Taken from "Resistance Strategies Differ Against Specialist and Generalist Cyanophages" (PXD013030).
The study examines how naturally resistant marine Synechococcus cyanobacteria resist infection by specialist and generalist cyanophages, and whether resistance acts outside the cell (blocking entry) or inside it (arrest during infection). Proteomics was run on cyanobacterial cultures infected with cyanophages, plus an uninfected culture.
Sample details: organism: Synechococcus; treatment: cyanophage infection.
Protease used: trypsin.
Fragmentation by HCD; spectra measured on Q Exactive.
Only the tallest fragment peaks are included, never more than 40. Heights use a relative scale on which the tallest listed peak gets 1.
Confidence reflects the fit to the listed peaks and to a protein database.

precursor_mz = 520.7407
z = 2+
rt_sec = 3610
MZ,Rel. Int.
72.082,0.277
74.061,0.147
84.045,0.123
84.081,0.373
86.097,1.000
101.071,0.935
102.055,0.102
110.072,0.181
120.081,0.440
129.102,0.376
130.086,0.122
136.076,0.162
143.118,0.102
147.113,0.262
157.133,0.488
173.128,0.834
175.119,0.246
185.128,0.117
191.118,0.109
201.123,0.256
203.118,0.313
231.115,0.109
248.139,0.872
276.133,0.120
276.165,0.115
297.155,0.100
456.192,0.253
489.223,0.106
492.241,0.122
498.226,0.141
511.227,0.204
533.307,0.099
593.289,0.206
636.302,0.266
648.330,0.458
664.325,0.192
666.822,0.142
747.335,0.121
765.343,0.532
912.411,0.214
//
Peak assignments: 147.113 -> y1 +K; 636.302 -> y5; 765.343 -> y6 +E; 912.411 -> y7 +F; 276.133 -> b2 +[+57.0215]-AF; 129.102 -> y1-H2O; 130.086 -> y1-NH3; 747.335 -> y6-H2O; 101.071 -> a1; 248.139 -> a2; 74.061 -> immonium T; 84.045 -> immonium E-H2O; 84.081 -> immonium K-NH3; 102.055 -> immonium E; 120.081 -> immonium F
Proposed peptide: [+57.0215]-AFETEQMK
Confidence: leaning
Alternative assignments: none close